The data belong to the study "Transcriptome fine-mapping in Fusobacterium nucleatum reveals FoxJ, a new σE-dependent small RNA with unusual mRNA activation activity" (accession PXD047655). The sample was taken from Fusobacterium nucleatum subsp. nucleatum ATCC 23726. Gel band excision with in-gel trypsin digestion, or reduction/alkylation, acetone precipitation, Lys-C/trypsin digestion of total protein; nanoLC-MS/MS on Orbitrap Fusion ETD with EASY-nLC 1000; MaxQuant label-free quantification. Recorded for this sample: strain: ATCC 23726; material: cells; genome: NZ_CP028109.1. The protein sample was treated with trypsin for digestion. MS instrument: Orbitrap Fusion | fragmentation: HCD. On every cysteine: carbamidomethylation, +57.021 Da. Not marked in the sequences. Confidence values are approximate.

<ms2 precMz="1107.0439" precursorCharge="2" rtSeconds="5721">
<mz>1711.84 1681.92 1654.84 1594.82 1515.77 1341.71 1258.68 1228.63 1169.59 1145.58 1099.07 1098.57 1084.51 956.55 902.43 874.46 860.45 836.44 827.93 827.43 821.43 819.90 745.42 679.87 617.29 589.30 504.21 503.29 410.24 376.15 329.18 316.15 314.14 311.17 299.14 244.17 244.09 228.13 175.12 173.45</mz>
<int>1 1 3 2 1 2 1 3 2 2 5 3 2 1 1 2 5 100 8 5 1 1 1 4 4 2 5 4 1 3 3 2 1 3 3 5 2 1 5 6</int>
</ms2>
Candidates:
1. YYNESGQLLGEVPYDQIPK (tentative)
Precursor neutral mass: 2212.073 Da
Peak annotations:
244.17 y2
299.14 a2
860.45 y7
1145.58 y10
1258.68 y11
Another precursor seems to contribute: GGITVDPSELSQRELEQLSR/2 at m/z 1107.57, with y1 175.12, b3 228.13, b4 329.18, y4 503.29, y6 745.42, y7 874.46, b16 1711.84